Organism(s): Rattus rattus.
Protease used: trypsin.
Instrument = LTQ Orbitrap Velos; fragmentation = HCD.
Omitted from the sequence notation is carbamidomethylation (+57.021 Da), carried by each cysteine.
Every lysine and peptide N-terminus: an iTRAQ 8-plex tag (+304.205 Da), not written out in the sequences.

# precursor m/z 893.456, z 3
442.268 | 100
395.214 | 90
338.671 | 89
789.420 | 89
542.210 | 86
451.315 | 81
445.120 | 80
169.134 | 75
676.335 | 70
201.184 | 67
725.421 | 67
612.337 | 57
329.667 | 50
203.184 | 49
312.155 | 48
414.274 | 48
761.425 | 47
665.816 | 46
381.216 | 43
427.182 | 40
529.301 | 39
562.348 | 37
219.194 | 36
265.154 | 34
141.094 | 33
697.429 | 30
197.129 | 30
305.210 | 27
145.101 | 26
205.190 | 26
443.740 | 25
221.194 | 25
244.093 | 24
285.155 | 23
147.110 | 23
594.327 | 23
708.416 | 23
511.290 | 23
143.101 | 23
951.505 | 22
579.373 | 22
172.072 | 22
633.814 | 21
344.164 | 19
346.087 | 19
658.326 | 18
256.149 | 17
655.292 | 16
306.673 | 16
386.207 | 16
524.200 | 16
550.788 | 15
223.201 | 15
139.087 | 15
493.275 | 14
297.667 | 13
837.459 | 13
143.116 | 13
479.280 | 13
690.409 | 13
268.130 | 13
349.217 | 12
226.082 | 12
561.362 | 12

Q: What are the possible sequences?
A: HSM(+15.99)LPVDDDINGLNEEQK (99%)

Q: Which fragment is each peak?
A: 451.315 (y1); 579.373 (y2); 708.416 (y3); 837.459 (y4); 951.505 (y5); 442.268 (b1); 529.301 (b2); 265.154 (b2²⁺); 676.335 (b3); 338.671 (b3²⁺); 789.420 (b4); 395.214 (b4²⁺); 443.740 (b5²⁺); 493.275 (b6²⁺); 550.788 (b7²⁺); 665.816 (b9²⁺); 561.362 (y2-H2O); 562.348 (y2-NH3); 690.409 (y3-H2O); 511.290 (b2-H2O); 256.149 (b2-H2O²⁺); 612.337 (b3-CH4SO); 658.326 (b3-H2O); 329.667 (b3-H2O²⁺); 725.421 (b4-CH4SO); 386.207 (b4-H2O²⁺); 414.274 (a1); 761.425 (a4); 169.134 (int PV-CO); 172.072 (int NG); 197.129 (int PV); 226.082 (int NE-H2O); 244.093 (int NE); 285.155 (int ING); 312.155 (int PVD); 346.087 (int DDD); 427.182 (int PVDD); 542.210 (int PVDDD); 655.292 (int PVDDDI); 305.210 (whole tag)

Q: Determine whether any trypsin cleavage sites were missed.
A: No missed sites.

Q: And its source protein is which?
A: Isovaleryl-CoA dehydrogenase, mitochondrial (Ivd, P12007, Rattus norvegicus), residues 31 to 48.

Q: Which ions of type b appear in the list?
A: b1, b2, b3, b4, b5, b6, b7 and b9.

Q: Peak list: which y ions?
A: y1, y2, y3, y4 and y5.